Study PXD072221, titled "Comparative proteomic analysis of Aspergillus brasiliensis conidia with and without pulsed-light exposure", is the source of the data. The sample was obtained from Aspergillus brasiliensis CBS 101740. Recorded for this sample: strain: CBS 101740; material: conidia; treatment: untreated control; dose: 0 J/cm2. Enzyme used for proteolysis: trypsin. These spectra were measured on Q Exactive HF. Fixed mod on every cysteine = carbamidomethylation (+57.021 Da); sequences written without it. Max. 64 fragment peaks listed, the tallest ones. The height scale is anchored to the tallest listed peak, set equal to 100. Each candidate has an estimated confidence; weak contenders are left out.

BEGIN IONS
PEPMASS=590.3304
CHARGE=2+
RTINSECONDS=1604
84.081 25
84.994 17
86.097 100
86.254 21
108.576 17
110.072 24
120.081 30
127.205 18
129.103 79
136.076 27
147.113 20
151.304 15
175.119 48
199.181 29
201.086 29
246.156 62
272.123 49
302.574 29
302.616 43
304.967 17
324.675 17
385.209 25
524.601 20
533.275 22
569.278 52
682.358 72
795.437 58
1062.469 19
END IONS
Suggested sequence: EAALLIAHDAR - 99%
PTMs: none | Molecular formula: C51H86N16O16 | Calculated mass: 1178.6408 Da | Precursor mass error: +4.6 ppm | Share of listed intensity explained: 47% | Cleavages seen: 7 of 10 | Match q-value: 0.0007 | Taxon: Aspergillus brasiliensis | Residues the ladder does not order: E1-A2, A7-D9
What each peak is: y1 +R at 175.119; y2 +A at 246.156; y5 +AHD at 569.278; y6 +I at 682.358; b2 +EA at 201.086; b3 +A at 272.123; b4 +L at 385.209; Imm-L/I at 86.097; Imm-H at 110.072